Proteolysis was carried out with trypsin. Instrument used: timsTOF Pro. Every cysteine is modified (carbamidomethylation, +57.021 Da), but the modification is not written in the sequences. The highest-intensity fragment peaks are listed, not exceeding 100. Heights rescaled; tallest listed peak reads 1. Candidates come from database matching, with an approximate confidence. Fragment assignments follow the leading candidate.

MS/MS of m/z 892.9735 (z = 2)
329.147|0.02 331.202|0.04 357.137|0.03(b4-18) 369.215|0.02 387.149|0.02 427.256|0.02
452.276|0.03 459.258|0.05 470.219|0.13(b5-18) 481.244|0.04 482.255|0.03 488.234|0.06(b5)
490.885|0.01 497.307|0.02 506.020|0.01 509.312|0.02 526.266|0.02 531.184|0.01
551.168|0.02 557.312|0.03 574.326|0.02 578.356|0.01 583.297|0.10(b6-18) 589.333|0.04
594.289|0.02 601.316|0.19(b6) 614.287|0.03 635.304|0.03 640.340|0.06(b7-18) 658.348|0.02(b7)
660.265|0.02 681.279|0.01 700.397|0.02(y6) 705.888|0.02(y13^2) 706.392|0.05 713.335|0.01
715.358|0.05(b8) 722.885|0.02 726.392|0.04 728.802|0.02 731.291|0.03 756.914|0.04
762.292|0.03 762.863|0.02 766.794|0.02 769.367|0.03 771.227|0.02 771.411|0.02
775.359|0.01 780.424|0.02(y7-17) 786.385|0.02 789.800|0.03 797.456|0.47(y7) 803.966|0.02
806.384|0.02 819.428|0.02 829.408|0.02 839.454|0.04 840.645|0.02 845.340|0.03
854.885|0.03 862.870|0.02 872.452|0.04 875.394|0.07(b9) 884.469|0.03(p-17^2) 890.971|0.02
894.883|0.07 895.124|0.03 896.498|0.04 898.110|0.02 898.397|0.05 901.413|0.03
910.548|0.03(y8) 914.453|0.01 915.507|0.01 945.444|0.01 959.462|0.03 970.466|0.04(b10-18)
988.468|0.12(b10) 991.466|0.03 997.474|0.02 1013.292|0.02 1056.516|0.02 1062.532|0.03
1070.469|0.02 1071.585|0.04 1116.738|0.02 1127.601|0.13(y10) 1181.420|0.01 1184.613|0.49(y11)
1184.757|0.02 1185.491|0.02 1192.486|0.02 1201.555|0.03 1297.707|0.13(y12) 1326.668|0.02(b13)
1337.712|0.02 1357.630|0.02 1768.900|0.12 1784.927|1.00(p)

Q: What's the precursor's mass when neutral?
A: The neutral mass is 1783.932 Da, from (m/z − 1.00728) × 2.

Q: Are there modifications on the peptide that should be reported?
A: No modification to report.

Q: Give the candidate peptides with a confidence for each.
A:
#1 GTDTLIGGCIPLQQGVR (prob. 90%)

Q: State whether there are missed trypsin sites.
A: None present.

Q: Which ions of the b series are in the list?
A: b5, b6, b7, b8, b9, b10 and b13.

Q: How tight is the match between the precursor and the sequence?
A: The expected m/z is 892.9698, making the error +4.1 ppm.

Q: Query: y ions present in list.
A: y6, y7, y8, y10, y11, y12 and y13.